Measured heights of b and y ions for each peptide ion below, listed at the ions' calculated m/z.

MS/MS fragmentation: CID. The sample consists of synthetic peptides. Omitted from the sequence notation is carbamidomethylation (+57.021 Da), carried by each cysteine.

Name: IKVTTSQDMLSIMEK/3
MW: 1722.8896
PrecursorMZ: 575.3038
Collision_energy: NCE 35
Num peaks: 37
171.131 1 b3^2
204.102 4 y3^2
242.186 16 b2
272.179 6 b5^2
276.155 19 y2
304.160 1 y5^2
341.255 13 b3
360.702 17 y6^2
407.196 25 y3
426.222 12 y7^2
437.237 25 b8^2
442.302 24 b4
483.735 23 y8^2
502.758 39 b9^2
520.280 29 y4
543.350 26 b5
559.300 52 b10^2
591.281 9 y10^2
607.312 100 y5
630.382 9 b6
641.805 6 y11^2
659.358 15 b12^2
692.328 12 y12^2
720.396 88 y6
724.878 11 b13^2
741.863 44 y13^2
758.441 11 b7
789.399 16 b14^2
805.910 15 y14^2
851.437 16 y7
873.468 21 b8
966.463 27 y8
1004.508 22 b9
1094.522 1 y9
1117.592 3 b10
1181.554 1 y10
1317.708 1 b12

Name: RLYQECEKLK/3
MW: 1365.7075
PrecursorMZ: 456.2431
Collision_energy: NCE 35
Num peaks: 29
147.113 14 y1
194.650 10 y3^2
259.171 1 y4^2
260.197 14 y2
270.192 26 b2
281.161 9 b4^2
339.186 44 y5^2
345.682 15 b5^2
388.292 15 y3
403.707 10 y6^2
425.697 1 b6^2
433.256 72 b3
467.737 2 y7^2
490.219 1 b7^2
517.334 41 y4
549.268 6 y8^2
554.266 5 b8^2
561.314 66 b4
605.810 4 y9^2
610.808 100 b9^2
677.365 62 y5
690.357 41 b5
806.408 25 y6
850.388 6 b6
934.466 1 y7
979.430 21 b7
1097.530 1 y8
1107.525 5 b8
1210.614 1 y9

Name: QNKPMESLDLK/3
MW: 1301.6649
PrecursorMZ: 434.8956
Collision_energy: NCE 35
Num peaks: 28
147.113 2 y1
186.106 1 b3^2
243.109 4 b2
260.197 100 y2
288.174 11 y5^2
300.152 1 b5^2
352.695 3 y6^2
364.673 2 b6^2
371.204 2 b3
375.224 7 y3
408.189 5 b7^2
418.215 7 y7^2
464.731 2 b8^2
466.742 2 y8^2
468.257 1 b4
488.308 16 y4
522.245 65 b9^2
530.789 6 y9^2
575.340 20 y5
578.787 4 b10^2
587.810 7 y10^2
599.297 1 b5
704.383 6 y6
728.340 1 b6
835.423 1 y7
928.456 1 b8
932.476 1 y8
1043.483 1 b9